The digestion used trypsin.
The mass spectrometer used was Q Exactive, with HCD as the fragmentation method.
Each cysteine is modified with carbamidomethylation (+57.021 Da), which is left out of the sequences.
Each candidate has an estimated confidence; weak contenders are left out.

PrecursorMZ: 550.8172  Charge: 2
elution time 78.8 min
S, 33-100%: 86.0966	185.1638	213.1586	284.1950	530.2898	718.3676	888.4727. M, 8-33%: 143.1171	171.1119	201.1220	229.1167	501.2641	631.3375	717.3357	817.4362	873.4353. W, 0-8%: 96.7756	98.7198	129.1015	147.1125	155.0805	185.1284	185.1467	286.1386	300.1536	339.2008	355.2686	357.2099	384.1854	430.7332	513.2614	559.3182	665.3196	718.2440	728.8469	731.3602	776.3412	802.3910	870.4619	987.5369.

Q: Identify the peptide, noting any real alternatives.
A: IVAVSTPTNAK, probability 99%

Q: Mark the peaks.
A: 86.0966: immonium L/I, 129.1015: y1-H2O, 143.1171: internal VA-CO, 147.1125: y1, 171.1119: internal VA, 185.1638: a2, 201.1220: y2-NH3, 213.1586: b2, 284.1950: b3, 286.1386: internal STP, 300.1536: internal TPT, 357.2099: internal VAVS, 384.1854: internal PTNA, 513.2614: y5-NH3, 530.2898: y5, 631.3375: y6, 718.3676: y7, 817.4362: y8, 870.4619: y9-H2O, 888.4727: y9, 987.5369: y10

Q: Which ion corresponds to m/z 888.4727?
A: For m/z 888.4727, the assignment is y9: the last 9 residues (AVSTPTNAK), charge 1+.

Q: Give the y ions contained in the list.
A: y1, y5, y6, y7, y8, y9 and y10.

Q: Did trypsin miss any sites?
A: No missed sites.

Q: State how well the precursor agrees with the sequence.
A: By calculation the m/z is 550.8191, which means an error of -3.5 ppm.